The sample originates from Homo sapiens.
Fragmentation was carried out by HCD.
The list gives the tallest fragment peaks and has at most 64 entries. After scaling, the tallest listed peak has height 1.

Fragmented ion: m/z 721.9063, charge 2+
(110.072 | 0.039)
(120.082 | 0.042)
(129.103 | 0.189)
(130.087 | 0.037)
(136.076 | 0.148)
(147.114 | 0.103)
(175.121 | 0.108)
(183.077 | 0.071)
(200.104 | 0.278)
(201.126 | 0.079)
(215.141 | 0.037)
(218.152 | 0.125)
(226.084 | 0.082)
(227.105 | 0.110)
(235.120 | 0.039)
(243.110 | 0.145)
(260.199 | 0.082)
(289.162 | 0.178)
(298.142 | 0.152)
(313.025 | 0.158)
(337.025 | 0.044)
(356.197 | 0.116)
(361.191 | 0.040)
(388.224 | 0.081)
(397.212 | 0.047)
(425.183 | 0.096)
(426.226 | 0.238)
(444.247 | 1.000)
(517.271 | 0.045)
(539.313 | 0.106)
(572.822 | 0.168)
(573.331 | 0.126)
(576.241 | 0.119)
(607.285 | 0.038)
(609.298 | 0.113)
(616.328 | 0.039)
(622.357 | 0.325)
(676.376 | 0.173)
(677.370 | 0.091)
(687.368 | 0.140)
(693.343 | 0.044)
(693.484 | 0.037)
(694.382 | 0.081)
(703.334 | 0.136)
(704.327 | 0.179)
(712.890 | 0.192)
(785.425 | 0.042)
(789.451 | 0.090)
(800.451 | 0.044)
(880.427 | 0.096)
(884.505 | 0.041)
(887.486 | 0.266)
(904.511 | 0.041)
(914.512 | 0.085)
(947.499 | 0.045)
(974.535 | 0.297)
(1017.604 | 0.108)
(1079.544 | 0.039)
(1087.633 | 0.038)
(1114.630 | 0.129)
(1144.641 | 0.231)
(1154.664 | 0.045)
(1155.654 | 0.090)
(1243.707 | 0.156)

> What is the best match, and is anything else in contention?
1) AQVGLGQLHLHGGR, probability 0.99

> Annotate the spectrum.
{"y1 +R": 175.121, "y3 +GG": 289.162, "y4 +H": 426.226, "y5 +L": 539.313, "y6 +H": 676.376, "y7 +L": 789.451, "y9 +GQ": 974.535, "y10 +L": 1087.633, "y11 +G": 1144.641, "y11(2+)": 572.822, "y12 +V": 1243.707, "y12(2+)": 622.357, "b2 +AQ": 200.104, "b4 +VG": 356.197, "b9": 904.511, "b10 +L": 1017.604, "b11 +H": 1154.664, "b2-NH3": 183.077, "b9-NH3": 887.486, "b9-NH3(2+)": 444.247, "prec-H2O(2+)": 712.890, "imm H": 110.072}

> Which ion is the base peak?
m/z 444.247 = b9-NH3(2+); the first 9 residues (AQVGLGQLH), charge 2+ after loss of ammonia.

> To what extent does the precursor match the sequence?
The calculated m/z equals 721.9024; accordingly, the error equals +5.4 ppm.

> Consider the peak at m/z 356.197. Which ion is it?
The signal at m/z 356.197 is annotated b4: the first 4 residues (AQVG), charge 1+.